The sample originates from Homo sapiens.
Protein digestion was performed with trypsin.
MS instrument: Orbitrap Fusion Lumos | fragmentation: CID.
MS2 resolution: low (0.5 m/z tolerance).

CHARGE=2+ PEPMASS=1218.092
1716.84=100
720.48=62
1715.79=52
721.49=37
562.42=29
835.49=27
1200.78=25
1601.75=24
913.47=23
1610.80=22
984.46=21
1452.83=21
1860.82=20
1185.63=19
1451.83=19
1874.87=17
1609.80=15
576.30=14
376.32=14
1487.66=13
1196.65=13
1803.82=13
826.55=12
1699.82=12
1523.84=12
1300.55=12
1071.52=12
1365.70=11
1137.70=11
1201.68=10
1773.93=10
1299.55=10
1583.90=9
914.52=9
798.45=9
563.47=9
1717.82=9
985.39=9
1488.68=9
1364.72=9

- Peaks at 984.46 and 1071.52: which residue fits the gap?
  The distance between the peaks is 87.06, which fits the residue mass of serine (S), 87.03.

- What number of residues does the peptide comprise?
  It contains 17 residues.

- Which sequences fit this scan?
  [TMT6plex]-WC[Carbamidomethyl]SYSASNNSTIDSAWK[TMT6plex] (confidence 99%)

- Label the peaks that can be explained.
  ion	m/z
y(1)	376.32
y(2)	562.42
y(4)	720.48
y(5)	835.49
y(10)	1364.72
y(11)	1451.83
y(13)	1609.80
b(2)	576.30
b(4)	826.55
b(5)	913.47
b(6)	984.46
b(7)	1071.52
b(8)	1185.63
b(9)	1299.55
b(11)	1487.66
b(13)	1715.79
a(4)	798.45
y(2) 13C	563.47
y(4) 13C	721.49
b(5) 13C	914.52
b(6) 13C	985.39
y(11) 13C	1452.83
b(11) 13C	1488.68

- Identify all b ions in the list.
  b2, b4, b5, b6, b7, b8, b9, b11 and b13.

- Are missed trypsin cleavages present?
  Zero.

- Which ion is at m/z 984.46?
  The peak at m/z 984.46 is b(6): the first 6 residues (WCSYSA), charge 1+.

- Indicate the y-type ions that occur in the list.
  y1, y2, y4, y5, y10, y11 and y13.